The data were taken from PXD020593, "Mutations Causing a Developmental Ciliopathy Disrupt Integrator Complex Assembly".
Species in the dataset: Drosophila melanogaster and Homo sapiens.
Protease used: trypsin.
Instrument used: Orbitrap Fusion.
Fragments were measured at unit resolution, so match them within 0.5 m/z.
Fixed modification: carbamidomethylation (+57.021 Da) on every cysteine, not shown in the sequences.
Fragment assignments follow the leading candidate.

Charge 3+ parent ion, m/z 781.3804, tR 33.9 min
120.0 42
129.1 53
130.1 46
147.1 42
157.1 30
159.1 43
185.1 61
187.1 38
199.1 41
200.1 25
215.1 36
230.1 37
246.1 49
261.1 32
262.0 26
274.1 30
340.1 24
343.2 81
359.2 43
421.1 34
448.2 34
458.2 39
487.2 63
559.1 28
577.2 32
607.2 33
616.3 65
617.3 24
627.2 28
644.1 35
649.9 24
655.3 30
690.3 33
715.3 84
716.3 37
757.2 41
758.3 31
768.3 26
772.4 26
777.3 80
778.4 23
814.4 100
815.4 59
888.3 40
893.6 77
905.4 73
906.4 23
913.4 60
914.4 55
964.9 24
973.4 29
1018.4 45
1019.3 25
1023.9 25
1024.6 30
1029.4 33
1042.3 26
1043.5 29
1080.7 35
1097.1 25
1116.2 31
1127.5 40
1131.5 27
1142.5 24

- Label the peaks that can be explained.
  147.1 y1, 230.1 b2, 246.1 y2, 343.2 y3, 359.2 b3, 458.2 b4, 487.2 y5, 616.3 y6, 617.3 y6 13C, 627.2 b6-NH3, 644.1 b6, 715.3 y7, 716.3 y7 13C, 757.2 b7, 814.4 y8, 815.4 y8 13C, 913.4 y9, 1127.5 y11

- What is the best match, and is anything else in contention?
  - NDEVDAIEDDVDVVVVEGSPVK | 0.99